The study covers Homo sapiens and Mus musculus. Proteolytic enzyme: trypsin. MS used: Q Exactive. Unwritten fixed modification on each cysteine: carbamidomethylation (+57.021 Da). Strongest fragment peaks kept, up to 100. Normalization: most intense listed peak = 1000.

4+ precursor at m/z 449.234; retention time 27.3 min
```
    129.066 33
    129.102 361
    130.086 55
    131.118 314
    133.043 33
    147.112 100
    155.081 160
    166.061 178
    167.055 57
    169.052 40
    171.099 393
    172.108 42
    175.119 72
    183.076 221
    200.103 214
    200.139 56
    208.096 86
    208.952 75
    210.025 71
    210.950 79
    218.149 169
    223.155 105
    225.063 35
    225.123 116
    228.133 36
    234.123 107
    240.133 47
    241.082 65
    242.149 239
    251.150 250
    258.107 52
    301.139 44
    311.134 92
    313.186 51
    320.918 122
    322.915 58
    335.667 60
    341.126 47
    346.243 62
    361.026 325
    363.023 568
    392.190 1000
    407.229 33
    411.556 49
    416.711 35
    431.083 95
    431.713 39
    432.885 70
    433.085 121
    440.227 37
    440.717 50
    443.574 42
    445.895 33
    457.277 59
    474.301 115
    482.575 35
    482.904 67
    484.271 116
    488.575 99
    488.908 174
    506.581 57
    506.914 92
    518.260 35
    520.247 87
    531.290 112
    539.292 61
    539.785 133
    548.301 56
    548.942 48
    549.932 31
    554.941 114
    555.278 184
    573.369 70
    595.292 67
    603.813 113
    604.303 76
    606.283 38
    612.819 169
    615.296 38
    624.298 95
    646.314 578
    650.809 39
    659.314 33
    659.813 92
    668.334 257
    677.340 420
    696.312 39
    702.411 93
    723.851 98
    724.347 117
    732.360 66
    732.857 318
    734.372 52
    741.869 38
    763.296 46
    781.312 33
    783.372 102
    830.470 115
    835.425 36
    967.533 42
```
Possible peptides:
1. LQAQEEQHQEVQKAK (99%)
Chemical formula: C75H124N24O27
Theoretical neutral mass: 1792.9068 Da
Intensity explained: 30%
Cleavages seen: 13 of 14
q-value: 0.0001
From protein: Sperm-associated antigen 5 (SPAG5, Q96R06)
Protein positions: 1009-1023
Order not fixed by the main ion series: L1-Q2
Interpreted peaks:
y1-H2O	129.10
y1-NH3	130.09
y1	147.11
y2-H2O	200.14
y2	218.15
b2-NH3	225.12
b2	242.15
b3	313.19
y3	346.24
y7-NH3(2+)	407.23
y4-NH3	457.28
y4	474.30
y8(2+)	484.27
y13(3+)	518.26
y9-H2O(2+)	539.29
y9-NH3(2+)	539.79
y9(2+)	548.30
y5	573.37
y10-H2O(2+)	603.81
y10-NH3(2+)	604.30
y10(2+)	612.82
y11-H2O(2+)	668.33
y11(2+)	677.34
y6	702.41
y12-H2O(2+)	732.36
y12-NH3(2+)	732.86
y7	830.47
y8	967.53